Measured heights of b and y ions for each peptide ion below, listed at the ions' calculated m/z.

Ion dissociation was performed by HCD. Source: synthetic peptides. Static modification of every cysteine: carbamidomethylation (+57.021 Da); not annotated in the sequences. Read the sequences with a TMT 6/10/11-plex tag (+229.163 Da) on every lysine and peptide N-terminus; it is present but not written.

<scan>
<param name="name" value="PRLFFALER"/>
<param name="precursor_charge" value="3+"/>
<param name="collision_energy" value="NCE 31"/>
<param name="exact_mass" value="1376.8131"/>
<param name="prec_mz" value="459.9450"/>
<Mz>175.119 602.358 481.295 488.283 537.837 635.351 242.166 417.246 445.776 782.420 961.582 895.504</Mz>
<y>100 100 71 71 71 71 43 29 29 29 29 14</y>
<ann>"y1" "b8(2+)" "b6(2+)" "y4" "b7(2+)" "y5" "b2(2+)" "y3" "b5(2+)" "y6" "b6" "y7"</ann>
</scan>

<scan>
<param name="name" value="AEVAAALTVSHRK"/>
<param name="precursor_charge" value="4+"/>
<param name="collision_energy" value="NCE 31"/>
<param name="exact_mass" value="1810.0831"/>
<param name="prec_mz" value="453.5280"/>
<Mz>478.796 535.338 570.856 606.375 529.318 600.355 430.250 671.393 428.272 742.430 376.276 378.738 641.893 357.228 640.364 380.907</Mz>
<y>100 88 74 62 56 54 35 31 25 22 14 10 10 7 6 5</y>
<ann>"y6(2+)" "y7(2+)" "y8(2+)" "y9(2+)" "b3" "b4" "b2" "b5" "y5(2+)" "b6" "y1" "y4(2+)" "y10(2+)" "y7(3+)" "b11(2+)" "y8(3+)"</ann>
</scan>

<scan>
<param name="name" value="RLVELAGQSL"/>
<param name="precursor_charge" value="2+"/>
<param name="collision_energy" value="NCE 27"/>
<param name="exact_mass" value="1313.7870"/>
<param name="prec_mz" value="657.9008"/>
<Mz>548.837 592.353 219.134 911.588 1096.668 456.297 968.609 727.466 598.424 840.550 420.779 484.808 588.335 347.193 132.102 386.271 475.251 404.214 717.378</Mz>
<y>100 98 27 15 15 12 11 9 7 7 6 6 6 5 4 4 4 3 3</y>
<ann>"b8(2+)" "b9(2+)" "y2" "b6" "b8" "b6(2+)" "b7" "b4" "b3" "b5" "b5(2+)" "b7(2+)" "y6" "y3" "y1" "b1" "y5" "y4" "y7"</ann>
</scan>

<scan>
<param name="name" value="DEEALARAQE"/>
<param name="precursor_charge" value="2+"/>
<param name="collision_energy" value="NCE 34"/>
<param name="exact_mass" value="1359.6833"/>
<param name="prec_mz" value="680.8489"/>
<Mz>674.319 507.775 787.404 607.322 345.197 603.282 1016.501 758.416 858.441 887.458 474.240 543.293 574.294 687.378 276.119 503.257 347.156 148.060</Mz>
<y>100 81 78 70 67 60 55 54 42 39 36 26 16 16 13 8 6 5</y>
<ann>"b4" "b7(2+)" "b5" "b9(2+)" "b1" "b3" "y9" "y7" "b6" "y8" "b2" "b8(2+)" "y5" "y6" "y2" "y4" "y3" "y1"</ann>
</scan>